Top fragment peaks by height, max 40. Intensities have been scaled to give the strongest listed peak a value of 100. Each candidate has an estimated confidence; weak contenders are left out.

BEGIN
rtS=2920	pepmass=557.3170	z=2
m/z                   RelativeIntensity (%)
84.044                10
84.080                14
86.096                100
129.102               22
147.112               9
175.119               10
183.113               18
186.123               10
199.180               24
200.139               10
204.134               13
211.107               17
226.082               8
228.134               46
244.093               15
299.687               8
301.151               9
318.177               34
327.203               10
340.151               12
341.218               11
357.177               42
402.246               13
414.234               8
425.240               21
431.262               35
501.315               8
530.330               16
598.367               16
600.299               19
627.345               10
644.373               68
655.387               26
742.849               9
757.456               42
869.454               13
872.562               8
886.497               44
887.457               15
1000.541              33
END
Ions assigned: imm. E-H2O (84.044) | imm. K-NH3 (84.080) | imm. L/I (86.096) | y1-H2O (129.102) | y1 (147.112) | y2-H2O (186.123) | a2 (200.139) | y2 (204.134) | b2-NH3 (211.107) | int NE-H2O (226.082) | b2 (228.134) | int NE (244.093) | y3-NH3 (301.151) | y3 (318.177) | int INV (327.203) | b3-NH3 (340.151) | b3 (357.177) | y4-NH3 (414.234) | y4 (431.262) | y5 (530.330) | y6-NH3 (627.345) | y6 (644.373) | y7 (757.456) | y8 (886.497) | y9 (1000.541)
Peptide call: INEINVLNGK (very high, 99%)
Modified residues: none; Chemical formula: C48H84N14O16; Calculated mass: 1112.6190 Da; Mass error: +0.4 ppm; Intensity explained: 74%; Source protein: Uncharacterized protein (KIW84_074098, A0A9D4VSV0); Species: Pisum sativum; Neutral mass: 1112.619 Da; Stretches of unproven order: none

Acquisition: The sample originates from Lathyrus oleraceus. The study asks how lipids move from the chloroplast envelope to the thylakoid membrane, testing for direct membrane contacts. Pea chloroplast membranes were split into inner envelope and thylakoid fractions and then separated on continuous sucrose gradients. Serial gradient fractions were profiled by proteomics to find proteins enriched in an intermediate-density membrane population. Pea chloroplasts were lysed, and membranes were separated on discontinuous then continuous sucrose gradients. Fractions were TCA-precipitated, gel-loaded and digested in-gel with trypsin. Peptides were run by nano-LC-MS/MS on a CSH C18 column with an Orbitrap Eclipse and searched with Mascot. Experimental condition: material: chloroplast membrane fraction; extract: sucrose gradient membrane fraction, in-gel tryptic digest. Proteolysis: trypsin. Analysis was carried out on Orbitrap Eclipse.